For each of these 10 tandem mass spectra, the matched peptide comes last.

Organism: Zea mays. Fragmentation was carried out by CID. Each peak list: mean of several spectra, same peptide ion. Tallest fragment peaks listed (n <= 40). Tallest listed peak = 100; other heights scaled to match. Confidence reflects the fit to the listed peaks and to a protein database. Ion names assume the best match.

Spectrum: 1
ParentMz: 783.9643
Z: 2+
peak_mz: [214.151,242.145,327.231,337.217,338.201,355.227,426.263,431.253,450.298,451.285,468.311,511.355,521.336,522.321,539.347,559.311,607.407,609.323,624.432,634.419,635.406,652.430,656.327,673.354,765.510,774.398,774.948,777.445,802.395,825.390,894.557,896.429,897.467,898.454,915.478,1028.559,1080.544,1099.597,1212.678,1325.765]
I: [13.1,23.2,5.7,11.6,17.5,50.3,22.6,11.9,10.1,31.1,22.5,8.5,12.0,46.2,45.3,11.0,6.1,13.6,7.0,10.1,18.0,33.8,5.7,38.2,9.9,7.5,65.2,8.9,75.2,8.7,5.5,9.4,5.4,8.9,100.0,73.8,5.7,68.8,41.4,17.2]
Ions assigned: 431.253: y4, 559.311: y5, 673.354: y6, 802.395: y7, 915.478: y8, 1028.559: y9, 1099.597: y10, 1212.678: y11, 1325.765: y12, 242.145: b2, 355.227: b3, 468.311: b4, 539.347: b5, 652.430: b6, 765.510: b7, 894.557: b8, 656.327: y6-NH3, 897.467: y8-H2O, 898.454: y8-NH3, 337.217: b3-H2O, 338.201: b3-NH3, 450.298: b4-H2O, 451.285: b4-NH3, 521.336: b5-H2O, 522.321: b5-NH3, 634.419: b6-H2O, 635.406: b6-NH3, 214.151: a2, 327.231: a3, 511.355: a5, 624.432: a6, 774.948: prec-H2O++
Putative peptide: QLILAILENQNLGK
Match probability: 0.99
Competing matches: n/a
Mods: none
Order not shown by the fragments: Q1-L2, N11-K14

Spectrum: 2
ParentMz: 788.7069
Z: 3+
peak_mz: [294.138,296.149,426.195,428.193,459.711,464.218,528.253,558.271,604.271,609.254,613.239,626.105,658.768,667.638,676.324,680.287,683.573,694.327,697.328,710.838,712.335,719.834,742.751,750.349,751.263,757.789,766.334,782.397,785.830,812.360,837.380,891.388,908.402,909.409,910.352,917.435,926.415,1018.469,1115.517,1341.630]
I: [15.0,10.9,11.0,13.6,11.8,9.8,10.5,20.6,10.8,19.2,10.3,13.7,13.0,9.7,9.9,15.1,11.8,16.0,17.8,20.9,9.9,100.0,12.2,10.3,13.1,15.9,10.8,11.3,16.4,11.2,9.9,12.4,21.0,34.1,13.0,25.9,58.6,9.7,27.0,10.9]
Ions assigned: 917.435: y9, 1018.469: y10, 1115.517: y11, 558.271: y11++, 1341.630: y13, 719.834: y14++, 697.328: b8, 926.415: b11, 710.838: y14-H2O++, 609.254: b7-NH3, 680.287: b8-NH3, 750.349: b9-H2O, 837.380: b10-H2O, 908.402: b11-H2O, 909.409: b11-NH3
Putative peptide: TNPGNAAAASAPPEPTPSVN(+0.98)GEASR
Match probability: 0.90
Competing matches: n/a
Mods: deamidation on N20
Order not shown by the fragments: T1-A8, A9-A11, P13-E14, P17-R25

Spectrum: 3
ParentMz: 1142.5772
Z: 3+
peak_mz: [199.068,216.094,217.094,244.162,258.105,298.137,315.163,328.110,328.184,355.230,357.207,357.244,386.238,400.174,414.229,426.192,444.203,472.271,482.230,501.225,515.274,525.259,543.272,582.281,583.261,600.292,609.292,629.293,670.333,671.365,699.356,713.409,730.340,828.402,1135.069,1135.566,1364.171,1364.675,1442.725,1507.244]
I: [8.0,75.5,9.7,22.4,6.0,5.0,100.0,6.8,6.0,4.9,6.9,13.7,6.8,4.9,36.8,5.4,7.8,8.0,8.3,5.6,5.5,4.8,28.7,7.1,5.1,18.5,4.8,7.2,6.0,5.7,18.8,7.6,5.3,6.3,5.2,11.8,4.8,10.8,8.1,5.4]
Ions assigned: 244.162: y2, 357.244: y3, 472.271: y4, 713.409: y6, 357.207: y6++, 1135.069: y21++, 1364.171: y25++, 216.094: b2, 315.163: b3, 414.229: b4, 543.272: b5, 600.292: b6, 699.356: b7, 828.402: b8, 670.333: y12-NH3++, 199.068: b2-NH3, 298.137: b3-NH3, 525.259: b5-H2O, 582.281: b6-H2O, 583.261: b6-NH3, 386.238: a4, 515.274: a5, 671.365: a7, 328.184: int. VVE, 400.174: int. DQGV, 217.094: b2 M+1, 1135.566: y21++ M+1, 1364.675: y25++ M+1
Putative peptide: SQVVEGVEDTLGSIVEAIDQGVKDEDQLDLPK
Match probability: 0.90
Competing matches: n/a
Mods: none
Order not shown by the fragments: S1-Q2, D9-L11, G12-D26, Q27-L28, P31-K32

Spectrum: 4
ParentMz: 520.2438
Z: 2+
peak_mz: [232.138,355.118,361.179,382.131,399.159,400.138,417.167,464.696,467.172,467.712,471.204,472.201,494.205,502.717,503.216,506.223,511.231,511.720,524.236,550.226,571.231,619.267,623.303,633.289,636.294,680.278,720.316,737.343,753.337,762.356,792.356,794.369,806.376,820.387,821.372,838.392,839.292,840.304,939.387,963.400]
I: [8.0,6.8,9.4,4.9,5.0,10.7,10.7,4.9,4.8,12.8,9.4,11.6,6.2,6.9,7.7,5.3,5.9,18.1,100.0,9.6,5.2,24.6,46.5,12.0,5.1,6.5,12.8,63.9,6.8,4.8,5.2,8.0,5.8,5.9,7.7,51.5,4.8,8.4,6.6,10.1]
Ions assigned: 232.138: y2, 361.179: y3, 524.236: y4, 623.303: y5, 737.343: y6, 838.392: y7, 417.167: b4, 506.223: y4-H2O, 720.316: y6-NH3, 820.387: y7-H2O, 821.372: y7-NH3, 467.712: y8-H2O++, 399.159: b4-H2O, 400.138: b4-NH3, 511.231: prec-H2O++, 511.720: prec-NH3++
Putative peptide: SNTNVYEGR
Match probability: 0.99
Competing matches: n/a
Mods: none
Order not shown by the fragments: S1-N2, G8-R9

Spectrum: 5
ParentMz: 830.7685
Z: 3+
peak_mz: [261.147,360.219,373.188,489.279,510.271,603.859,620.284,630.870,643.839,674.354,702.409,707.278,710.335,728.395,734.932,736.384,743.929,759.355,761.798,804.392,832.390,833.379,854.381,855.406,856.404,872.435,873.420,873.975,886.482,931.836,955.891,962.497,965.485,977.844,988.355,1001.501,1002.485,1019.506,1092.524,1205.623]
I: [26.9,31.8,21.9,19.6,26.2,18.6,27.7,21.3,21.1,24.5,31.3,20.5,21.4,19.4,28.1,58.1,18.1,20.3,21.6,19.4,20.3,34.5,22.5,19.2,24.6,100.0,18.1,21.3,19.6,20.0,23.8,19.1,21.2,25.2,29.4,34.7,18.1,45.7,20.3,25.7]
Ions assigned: 261.147: y2, 360.219: y3, 702.409: y6, 962.497: y8, 736.384: y13++, 759.355: b8, 872.435: b9, 1019.506: b10, 643.839: y11-NH3++, 965.485: y17-NH3++, 855.406: b9-NH3, 1001.501: b10-H2O, 1002.485: b10-NH3
Putative peptide: QSIASGTNLFPAVLEEMTLQVNK
Match probability: 0.90
Competing matches: n/a
Mods: none
Order not shown by the fragments: Q1-N8, P11-E15, E16-M17, T18-Q20, N22-K23

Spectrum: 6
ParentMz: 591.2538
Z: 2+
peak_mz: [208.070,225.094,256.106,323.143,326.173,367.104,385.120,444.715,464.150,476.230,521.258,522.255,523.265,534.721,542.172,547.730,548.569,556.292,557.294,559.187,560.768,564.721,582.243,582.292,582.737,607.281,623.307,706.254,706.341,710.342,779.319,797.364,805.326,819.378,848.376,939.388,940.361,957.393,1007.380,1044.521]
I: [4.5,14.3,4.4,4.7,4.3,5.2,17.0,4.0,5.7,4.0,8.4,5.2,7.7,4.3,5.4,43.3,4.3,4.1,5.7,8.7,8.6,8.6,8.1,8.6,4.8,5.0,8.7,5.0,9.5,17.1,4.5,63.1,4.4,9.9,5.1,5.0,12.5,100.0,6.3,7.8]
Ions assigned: 476.230: y4, 623.307: y5, 710.342: y6, 797.364: y7, 957.393: y8, 547.730: y9++, 225.094: b2, 385.120: b3, 559.187: b5, 706.254: b6, 805.326: b7, 1007.380: b9, 939.388: y8-H2O, 940.361: y8-NH3, 367.104: b3-H2O, 582.243: prec-H2O++, 582.737: prec-NH3++
Putative peptide: SHC(+57.02)SSFVSDR
Match probability: 0.99
Competing matches: n/a
Mods: carbamidomethylation on C3
Order not shown by the fragments: S8-D9

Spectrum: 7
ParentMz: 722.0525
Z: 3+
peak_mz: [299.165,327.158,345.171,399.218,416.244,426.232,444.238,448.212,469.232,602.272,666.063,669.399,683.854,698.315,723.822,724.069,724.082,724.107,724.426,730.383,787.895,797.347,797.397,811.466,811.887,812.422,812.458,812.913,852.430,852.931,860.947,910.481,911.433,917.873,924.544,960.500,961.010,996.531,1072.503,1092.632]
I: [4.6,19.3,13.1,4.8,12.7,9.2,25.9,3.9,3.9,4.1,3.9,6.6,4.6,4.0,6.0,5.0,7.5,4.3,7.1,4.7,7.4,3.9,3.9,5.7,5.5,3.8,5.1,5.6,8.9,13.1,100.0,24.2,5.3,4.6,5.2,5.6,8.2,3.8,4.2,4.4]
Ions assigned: 724.426: y6, 811.466: y7, 924.544: y8, 1092.632: y10, 683.854: y12++, 812.422: y15++, 860.947: y16++, 910.481: y17++, 345.171: b4, 444.238: b5, 1072.503: b11, 852.430: y16-NH3++, 327.158: b4-H2O, 426.232: b5-H2O, 416.244: a5, 469.232: int. PGSLN, 812.458: y7 M+1, 812.913: y15++ M+1, 852.931: y16-NH3++ M+1
Putative peptide: TGSVVPGSLNC(+57.02)PALSIHVLDK
Match probability: 0.90
Competing matches: n/a
Mods: carbamidomethylation on C11
Order not shown by the fragments: T1-V4, G7-L9, N10-C11, P12-A13, I16-K21

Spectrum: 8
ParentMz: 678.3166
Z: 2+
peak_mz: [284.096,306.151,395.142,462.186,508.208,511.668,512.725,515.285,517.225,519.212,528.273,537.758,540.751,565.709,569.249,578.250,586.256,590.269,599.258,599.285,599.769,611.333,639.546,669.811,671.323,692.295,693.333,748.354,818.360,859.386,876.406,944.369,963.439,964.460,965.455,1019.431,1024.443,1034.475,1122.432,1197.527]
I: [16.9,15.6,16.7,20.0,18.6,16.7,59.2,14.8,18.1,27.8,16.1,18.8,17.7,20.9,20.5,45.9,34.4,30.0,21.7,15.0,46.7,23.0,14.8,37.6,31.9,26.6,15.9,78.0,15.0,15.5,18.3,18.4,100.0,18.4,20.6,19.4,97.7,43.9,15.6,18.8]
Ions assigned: 578.250: y5, 748.354: y7, 876.406: y8, 963.439: y9, 1034.475: y10, 1197.527: y11, 859.386: y8-NH3, 462.186: b5-H2O
Putative peptide: SAYASQGLAEAC(+57.02)K
Match probability: 0.99
Competing matches: n/a
Mods: carbamidomethylation on C12
Order not shown by the fragments: S1-A2, G7-L8, A9-K13

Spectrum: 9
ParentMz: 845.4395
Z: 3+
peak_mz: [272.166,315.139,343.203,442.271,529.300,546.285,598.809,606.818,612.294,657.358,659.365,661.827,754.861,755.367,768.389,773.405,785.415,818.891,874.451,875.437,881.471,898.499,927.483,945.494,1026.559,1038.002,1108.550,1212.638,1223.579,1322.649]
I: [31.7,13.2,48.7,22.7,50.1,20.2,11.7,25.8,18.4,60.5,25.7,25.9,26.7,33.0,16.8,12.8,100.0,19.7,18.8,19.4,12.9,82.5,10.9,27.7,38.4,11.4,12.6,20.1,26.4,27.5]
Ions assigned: 272.166: y2, 343.203: y3, 442.271: y4, 529.300: y5, 657.358: y6, 785.415: y7, 898.499: y8, 1026.559: y9, 1212.638: y10, 606.818: y10++, 546.285: b5, 659.365: b6, 773.405: b7, 874.451: b8, 945.494: b9, 1108.550: b10, 1223.579: b11, 1322.649: b12, 768.389: y7-NH3, 927.483: b9-H2O, 315.139: int. WQ
Putative peptide: TPTFVLNTAYDVWQLQQSVAPR
Match probability: 0.98
Competing matches: n/a
Mods: none
Order not shown by the fragments: T1-V5, P21-R22

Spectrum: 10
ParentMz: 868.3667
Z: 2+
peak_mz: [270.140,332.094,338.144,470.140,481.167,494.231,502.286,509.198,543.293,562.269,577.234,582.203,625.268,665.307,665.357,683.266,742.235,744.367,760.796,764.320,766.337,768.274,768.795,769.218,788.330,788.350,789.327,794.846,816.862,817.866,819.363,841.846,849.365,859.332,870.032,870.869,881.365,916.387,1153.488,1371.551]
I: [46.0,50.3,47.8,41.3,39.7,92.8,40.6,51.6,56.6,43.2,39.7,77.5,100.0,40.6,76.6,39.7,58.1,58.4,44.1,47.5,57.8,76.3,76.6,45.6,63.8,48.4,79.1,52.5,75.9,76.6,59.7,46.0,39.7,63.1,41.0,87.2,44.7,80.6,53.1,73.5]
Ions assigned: 494.231: y4, 625.268: y5, 788.330: y6, 916.387: y7, 577.234: b6, 270.140: b3-H2O, 859.332: prec-H2O++
Putative peptide: SLSSSDDQQYMTMSR
Match probability: 0.90
Competing matches: n/a
Mods: none
Order not shown by the fragments: S1-D6, D7-Q8, T12-R15